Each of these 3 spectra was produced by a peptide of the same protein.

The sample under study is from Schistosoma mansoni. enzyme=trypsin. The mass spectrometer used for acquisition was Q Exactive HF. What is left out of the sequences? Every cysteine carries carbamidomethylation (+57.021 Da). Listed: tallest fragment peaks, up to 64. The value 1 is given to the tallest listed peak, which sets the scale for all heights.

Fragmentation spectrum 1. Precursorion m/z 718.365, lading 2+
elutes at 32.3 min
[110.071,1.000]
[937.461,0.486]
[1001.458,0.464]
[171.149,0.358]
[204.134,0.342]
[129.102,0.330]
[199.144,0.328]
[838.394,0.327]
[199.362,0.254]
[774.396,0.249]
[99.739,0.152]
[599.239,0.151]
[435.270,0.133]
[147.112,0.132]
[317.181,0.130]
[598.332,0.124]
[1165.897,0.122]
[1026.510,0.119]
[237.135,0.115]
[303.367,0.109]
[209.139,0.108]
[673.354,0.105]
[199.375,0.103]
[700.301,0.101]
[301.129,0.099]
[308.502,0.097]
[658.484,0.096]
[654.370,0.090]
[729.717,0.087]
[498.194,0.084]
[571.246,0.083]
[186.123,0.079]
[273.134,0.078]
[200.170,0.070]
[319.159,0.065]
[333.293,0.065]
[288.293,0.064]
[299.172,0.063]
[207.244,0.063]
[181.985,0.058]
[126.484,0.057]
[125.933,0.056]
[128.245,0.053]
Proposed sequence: VVVHYTGTLM(+15.99)DGK (secure)
Identified fragments:
m/z 147.112: y1
m/z 204.134: y2
m/z 319.159: y3
m/z 838.394: y8
m/z 1001.458: y9
m/z 199.144: b2
m/z 435.270: b4
m/z 598.332: b5
m/z 129.102: y1-H2O
m/z 186.123: y2-H2O
m/z 774.396: y8-CH4SO
m/z 937.461: y9-CH4SO
m/z 171.149: a2
m/z 209.139: int. VH-CO
m/z 237.135: int. VH
m/z 273.134: int. HY-CO
m/z 301.129: int. HY
m/z 110.071: H immonium

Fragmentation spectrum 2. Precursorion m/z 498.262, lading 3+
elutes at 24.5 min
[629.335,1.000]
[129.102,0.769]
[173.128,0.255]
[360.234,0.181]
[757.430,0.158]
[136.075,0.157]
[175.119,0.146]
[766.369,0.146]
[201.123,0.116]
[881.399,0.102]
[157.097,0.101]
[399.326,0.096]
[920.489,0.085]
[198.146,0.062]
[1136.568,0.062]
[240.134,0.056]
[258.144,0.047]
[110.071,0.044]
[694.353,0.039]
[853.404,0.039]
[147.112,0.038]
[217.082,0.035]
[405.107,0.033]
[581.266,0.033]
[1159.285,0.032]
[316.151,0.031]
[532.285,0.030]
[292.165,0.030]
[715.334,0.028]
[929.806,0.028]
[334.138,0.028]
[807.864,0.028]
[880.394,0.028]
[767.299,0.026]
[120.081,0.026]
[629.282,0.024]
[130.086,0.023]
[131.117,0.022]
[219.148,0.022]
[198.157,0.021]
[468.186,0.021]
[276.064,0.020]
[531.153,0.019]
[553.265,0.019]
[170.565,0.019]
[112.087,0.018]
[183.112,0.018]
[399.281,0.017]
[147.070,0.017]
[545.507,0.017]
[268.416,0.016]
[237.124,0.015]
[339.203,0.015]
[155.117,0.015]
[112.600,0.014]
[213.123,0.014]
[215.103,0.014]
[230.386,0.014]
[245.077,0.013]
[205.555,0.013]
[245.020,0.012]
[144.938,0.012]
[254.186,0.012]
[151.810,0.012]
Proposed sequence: GVTVDTYKPGDGKR (secure)
Identified fragments:
m/z 175.119: y1
m/z 360.234: y3
m/z 532.285: y5
m/z 629.335: y6
m/z 757.430: y7
m/z 920.489: y8
m/z 1136.568: y10
m/z 157.097: b2
m/z 258.144: b3
m/z 240.134: b3-H2O
m/z 339.203: b4-H2O
m/z 129.102: a2
m/z 173.128: int. VT-CO
m/z 183.112: int. VT-H2O
m/z 201.123: int. VT
m/z 215.103: int. VD
m/z 217.082: int. DT
m/z 292.165: int. YK
m/z 316.151: int. TVD
m/z 112.087: R-NH3 immonium
m/z 136.075: Y immonium

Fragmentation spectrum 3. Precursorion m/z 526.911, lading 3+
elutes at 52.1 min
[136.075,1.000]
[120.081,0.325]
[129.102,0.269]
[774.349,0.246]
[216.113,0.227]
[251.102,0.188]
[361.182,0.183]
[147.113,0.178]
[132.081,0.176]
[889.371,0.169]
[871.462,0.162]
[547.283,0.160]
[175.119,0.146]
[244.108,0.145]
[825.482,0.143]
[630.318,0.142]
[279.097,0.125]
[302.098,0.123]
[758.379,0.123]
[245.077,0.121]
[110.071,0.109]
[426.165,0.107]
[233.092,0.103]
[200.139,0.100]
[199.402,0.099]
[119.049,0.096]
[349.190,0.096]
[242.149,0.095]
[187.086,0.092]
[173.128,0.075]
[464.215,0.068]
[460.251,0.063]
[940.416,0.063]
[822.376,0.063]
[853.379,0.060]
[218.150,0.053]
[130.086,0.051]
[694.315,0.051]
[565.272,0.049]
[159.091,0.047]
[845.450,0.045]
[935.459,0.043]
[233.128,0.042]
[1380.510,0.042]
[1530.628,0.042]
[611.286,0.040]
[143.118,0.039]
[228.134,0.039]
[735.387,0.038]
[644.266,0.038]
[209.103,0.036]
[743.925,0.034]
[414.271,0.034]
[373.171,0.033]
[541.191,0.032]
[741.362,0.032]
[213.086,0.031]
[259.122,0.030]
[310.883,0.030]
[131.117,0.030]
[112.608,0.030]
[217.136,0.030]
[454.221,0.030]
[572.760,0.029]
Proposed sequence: GWDEGVIQM(+15.99)SVGER (secure)
Identified fragments:
m/z 175.119: y1
m/z 361.182: y3
m/z 460.251: y4
m/z 547.283: y5
m/z 694.315: y6
m/z 822.376: y7
m/z 935.459: y8
m/z 244.108: b2
m/z 644.266: b6
m/z 630.318: y6-CH4SO
m/z 758.379: y7-CH4SO
m/z 871.462: y8-CH4SO
m/z 216.113: a2
m/z 159.091: W immonium
Likely interfering peptide: YDYFDMAK (2+, m/z 526.72): y1 147.113, y2 218.150, b2 279.097, y3 349.190, y4 464.215, y5 611.286, y6 774.349, y7 889.371

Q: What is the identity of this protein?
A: peptidylprolyl isomerase (Q8MTB4).

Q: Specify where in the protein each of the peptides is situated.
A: GVTVDTYKPGDGKR (2-15), VVVHYTGTLMDGK (23-35), GWDEGVIQMSVGER (59-72).

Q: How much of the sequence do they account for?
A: The peptides cover 41 of the 108 residues, i.e. 38%.